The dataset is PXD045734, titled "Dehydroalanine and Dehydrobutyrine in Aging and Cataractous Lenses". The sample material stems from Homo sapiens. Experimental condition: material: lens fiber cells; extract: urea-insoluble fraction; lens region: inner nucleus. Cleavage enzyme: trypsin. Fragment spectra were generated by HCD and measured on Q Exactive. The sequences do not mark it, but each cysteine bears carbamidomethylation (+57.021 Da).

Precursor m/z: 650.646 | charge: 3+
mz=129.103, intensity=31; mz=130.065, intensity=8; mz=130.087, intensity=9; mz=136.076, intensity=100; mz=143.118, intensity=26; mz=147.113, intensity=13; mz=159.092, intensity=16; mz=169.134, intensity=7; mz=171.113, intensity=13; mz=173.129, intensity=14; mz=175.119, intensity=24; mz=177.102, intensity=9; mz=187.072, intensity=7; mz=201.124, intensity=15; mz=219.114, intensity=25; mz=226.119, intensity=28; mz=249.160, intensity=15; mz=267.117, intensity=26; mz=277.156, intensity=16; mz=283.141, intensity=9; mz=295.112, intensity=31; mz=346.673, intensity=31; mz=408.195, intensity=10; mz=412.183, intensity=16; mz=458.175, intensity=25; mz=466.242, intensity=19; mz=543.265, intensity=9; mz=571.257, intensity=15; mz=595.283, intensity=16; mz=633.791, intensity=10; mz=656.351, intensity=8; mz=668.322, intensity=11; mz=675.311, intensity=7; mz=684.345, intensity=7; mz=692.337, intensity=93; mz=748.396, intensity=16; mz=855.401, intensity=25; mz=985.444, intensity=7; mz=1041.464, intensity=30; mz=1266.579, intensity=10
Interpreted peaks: 136.076 -> imm(Y), 692.337 -> y_5, 295.112 -> b_2, 346.673 -> y_5++, 1041.464 -> y_8, 226.119 -> PQ internal, 267.117 -> a_2, 855.401 -> y_6, 458.175 -> b_3, 175.119 -> y_1, 466.242 -> y_3, 595.283 -> y_4, 412.183 -> PQGE internal, 277.156 -> YI internal, 249.160 -> YI-CO internal, 571.257 -> b_4, 1266.579 -> y_10, 633.791 -> y_10++, 408.195 -> MYI internal, 283.141 -> PQG internal, 543.265 -> a_4, 656.351 -> a_5, 675.311 -> y_5-NH3, 684.345 -> b_5, 187.072 -> GE internal
Likeliest peptide: YMYILPQGEYPEYQR
Confidence: secure
Close rivals: none close
Calculated monoisotopic mass: 1948.9029 Da; Bonds covered: 10 of 14; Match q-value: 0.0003; Source protein: Gamma-crystallin S (CRYGS, P22914); Residues: 58-72; Measured neutral mass: 1948.916 Da; Peptide ends: one end was not made by the enzyme